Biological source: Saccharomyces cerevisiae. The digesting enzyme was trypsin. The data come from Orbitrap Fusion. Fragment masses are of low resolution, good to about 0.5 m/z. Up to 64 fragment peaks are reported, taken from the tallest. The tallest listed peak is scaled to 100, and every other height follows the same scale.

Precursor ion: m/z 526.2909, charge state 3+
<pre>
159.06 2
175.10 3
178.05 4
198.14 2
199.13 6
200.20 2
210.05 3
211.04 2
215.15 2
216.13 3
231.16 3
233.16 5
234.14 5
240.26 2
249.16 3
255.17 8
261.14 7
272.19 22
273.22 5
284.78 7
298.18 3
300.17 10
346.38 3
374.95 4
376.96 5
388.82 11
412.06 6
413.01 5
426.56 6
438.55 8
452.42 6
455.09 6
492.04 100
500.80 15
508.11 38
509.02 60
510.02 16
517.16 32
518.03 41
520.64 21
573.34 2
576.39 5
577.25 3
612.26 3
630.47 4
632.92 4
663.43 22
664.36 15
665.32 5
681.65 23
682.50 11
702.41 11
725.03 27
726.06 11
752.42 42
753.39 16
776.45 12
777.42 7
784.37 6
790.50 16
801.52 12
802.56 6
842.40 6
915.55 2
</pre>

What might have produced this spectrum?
{"KSPIFEVLSDDAKK": "confident, 99%"}

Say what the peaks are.
  198.14 b2-H2O
  199.13 b2-NH3
  216.13 b2
  346.38 y3
  388.82 y7^2+
  438.55 y8^2+
  520.64 parent-H2O^3+
  573.34 b5
  632.92 y11^2+
  663.43 y6
  681.65 y12^2+
  702.41 b6
  725.03 y13^2+
  776.45 y7
  777.42 y7 iso1
  801.52 b7
  802.56 b7 iso1

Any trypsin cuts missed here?
Uncut after K1 and K13; total 2.